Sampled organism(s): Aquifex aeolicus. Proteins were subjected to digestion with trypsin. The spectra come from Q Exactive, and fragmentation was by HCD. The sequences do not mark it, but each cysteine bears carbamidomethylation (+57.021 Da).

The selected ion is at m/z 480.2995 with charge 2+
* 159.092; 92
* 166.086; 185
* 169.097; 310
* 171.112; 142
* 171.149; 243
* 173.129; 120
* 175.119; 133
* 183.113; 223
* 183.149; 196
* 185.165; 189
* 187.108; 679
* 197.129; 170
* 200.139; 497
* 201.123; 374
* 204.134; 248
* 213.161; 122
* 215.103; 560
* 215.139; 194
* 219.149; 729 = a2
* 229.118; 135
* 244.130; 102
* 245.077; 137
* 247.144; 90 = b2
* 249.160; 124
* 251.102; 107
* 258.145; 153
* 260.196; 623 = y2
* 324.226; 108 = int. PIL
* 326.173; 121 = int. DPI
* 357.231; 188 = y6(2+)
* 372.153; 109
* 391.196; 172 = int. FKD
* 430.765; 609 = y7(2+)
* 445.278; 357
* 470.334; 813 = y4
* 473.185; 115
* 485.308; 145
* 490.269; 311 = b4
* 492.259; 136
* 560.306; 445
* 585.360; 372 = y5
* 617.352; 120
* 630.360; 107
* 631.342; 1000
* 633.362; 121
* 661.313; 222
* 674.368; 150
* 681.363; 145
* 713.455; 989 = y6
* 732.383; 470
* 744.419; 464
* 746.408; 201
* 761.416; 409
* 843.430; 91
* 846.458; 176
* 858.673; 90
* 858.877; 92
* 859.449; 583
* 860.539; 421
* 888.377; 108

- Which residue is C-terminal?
  It is lysine (K).

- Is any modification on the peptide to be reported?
  No, none.

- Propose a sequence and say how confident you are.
  VFKDPILK
ID confidence: 99%

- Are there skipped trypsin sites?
  1 left uncut: after K3.

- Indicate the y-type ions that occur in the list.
  y2, y4, y5, y6 and y7.

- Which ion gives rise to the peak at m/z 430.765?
  The signal at m/z 430.765 is annotated y7(2+): the last 7 residues (FKDPILK), charge 2+.

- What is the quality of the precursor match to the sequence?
  Expected m/z 480.2999; deviation -0.7 ppm.